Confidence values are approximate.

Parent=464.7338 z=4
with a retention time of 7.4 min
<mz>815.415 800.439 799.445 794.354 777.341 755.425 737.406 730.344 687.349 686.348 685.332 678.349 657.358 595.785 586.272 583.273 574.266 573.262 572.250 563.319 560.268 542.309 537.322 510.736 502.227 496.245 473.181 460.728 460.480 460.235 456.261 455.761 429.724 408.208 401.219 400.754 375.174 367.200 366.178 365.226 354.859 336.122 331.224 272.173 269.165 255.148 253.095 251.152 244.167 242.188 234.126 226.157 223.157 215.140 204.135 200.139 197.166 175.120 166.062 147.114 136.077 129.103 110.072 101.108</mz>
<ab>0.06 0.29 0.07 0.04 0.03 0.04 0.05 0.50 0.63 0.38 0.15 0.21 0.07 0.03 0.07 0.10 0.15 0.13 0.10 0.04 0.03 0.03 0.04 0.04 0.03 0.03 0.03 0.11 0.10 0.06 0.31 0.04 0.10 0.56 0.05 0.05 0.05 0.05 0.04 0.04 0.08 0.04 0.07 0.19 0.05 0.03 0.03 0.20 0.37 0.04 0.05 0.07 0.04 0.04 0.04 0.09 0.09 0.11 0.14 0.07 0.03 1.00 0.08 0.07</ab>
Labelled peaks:
y1: 175.120
y4: 537.322
y4 2+: 269.165
y6: 737.406
y9 3+: 354.859
b7: 794.354
b9 2+: 510.736
b10 2+: 560.268
b11 2+: 595.785
b14 2+: 777.341
b9-NH3 2+: 502.227
parent-H2O 4+: 460.235
parent-NH3 4+: 460.480
Imm-K: 101.108
Imm-H: 110.072
Imm-Y: 136.077
parent-NH3 4+ 13C: 460.728
What it could be:
- QADREGHPEVAEAYKR 90%
Modified residues: none | Precursor error: +4.7 ppm | Explained intensity: 12% | Backbone bonds with an ion: 7 of 15 | Protein: Ferritin- like diiron domain protein (DEACI_0288, A0A8S0WDX7) | Location: 82-97 | Observed mass: 1854.906 Da | Order taken from the database: Q1-H7, P8-E9, A13-Y14
Further peaks fit a co-eluting peptide: IHDGYVPK/2 at m/z 464.75, with y1 147.114, y2 244.167, b2 251.152, b3 366.178, y6 678.349, b6 685.332, y7 815.415

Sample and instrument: Sample organism: Acididesulfobacillus acetoxydans. The sample: strain: DSM 29876; material: cells; medium: anoxic basal medium with glycerol and yeast extract; time: mid-exponential phase; treatment: nitrate as electron acceptor (20 mM nitrate). Cleavage enzyme: trypsin. The instrument in this experiment was Orbitrap Exploris 480; ions were fragmented by HCD.